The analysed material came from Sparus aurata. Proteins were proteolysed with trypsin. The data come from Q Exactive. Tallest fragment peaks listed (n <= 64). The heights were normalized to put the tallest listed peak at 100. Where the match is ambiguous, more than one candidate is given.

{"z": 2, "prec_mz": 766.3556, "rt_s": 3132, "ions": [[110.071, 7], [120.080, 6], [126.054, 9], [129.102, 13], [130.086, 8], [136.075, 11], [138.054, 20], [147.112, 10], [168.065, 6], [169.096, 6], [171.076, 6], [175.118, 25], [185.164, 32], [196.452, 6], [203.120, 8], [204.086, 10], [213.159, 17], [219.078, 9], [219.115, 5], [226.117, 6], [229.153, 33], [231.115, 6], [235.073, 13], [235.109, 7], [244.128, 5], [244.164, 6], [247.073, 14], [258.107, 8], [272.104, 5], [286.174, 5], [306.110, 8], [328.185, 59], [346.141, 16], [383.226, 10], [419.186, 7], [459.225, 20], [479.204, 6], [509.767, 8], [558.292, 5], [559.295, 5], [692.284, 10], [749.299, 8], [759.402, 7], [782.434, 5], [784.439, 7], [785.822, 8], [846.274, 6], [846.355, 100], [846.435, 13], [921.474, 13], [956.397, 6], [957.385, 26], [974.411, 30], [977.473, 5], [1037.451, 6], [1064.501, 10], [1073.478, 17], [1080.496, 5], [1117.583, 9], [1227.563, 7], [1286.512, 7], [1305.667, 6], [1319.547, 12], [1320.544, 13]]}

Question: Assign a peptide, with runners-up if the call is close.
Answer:
1. LVDMVQPSQDEDR	confident, 99%

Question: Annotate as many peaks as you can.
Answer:
ion	m/z
y1+	175.118
y3+	419.186
y6+	749.299
y7+	846.355
y8+	974.411
y9+	1073.478
y11+	1319.547
b2+	213.159
b3+	328.185
b4+	459.225
b5+	558.292
y8-H2O+	956.397
y8-NH3+	957.385
a2+	185.164
internal MV-CO	203.120
internal DM-CO	219.078
internal QP	226.117
internal MV	231.115
internal DM	247.073
internal VDM	346.141
y11+ iso1	1320.544